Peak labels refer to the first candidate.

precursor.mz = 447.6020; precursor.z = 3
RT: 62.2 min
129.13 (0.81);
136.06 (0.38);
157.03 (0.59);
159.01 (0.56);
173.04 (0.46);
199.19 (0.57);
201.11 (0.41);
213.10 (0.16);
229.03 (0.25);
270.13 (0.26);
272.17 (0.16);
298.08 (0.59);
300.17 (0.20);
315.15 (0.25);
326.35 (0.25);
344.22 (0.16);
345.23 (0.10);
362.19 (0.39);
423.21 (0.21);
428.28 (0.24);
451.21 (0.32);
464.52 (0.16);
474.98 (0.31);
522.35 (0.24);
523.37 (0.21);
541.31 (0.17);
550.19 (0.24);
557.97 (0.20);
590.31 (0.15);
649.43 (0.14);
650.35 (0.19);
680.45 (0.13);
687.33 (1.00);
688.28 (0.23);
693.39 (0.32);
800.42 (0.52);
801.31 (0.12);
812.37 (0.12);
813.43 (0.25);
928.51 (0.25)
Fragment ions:
y3: 362.19
y5: 590.31
y6: 687.33
y7: 800.42
y8: 928.51
y9²⁺: 557.97
b4: 541.31
y1-H2O: 129.13
a2: 199.19
y6²⁺ or y3-H2O: 344.22
immonium W: 159.01
y6 13C: 688.28
y7 13C: 801.31
Match: ILWKIPDISQK
Confidence in the match: 99%
Modified residues: none
Chemical formula: C64H105N15O16
Theoretical neutral mass: 1339.7864 Da
Share of listed intensity explained: 42%
Bond coverage: 6 of 10
Taxon: Mus musculus
Stretches of unproven order: D7-I8, S9-K11

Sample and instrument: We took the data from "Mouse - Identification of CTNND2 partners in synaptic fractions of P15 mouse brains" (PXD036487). The origin of the sample is Mus musculus. Sample conditions: strain: Swiss; material: brain synaptic membrane fraction; time: postnatal day 15. Digested with trypsin. Spectra were acquired by HCD fragmentation; the instrument was Orbitrap Fusion. Fragment masses are of low resolution, good to about 0.5 m/z.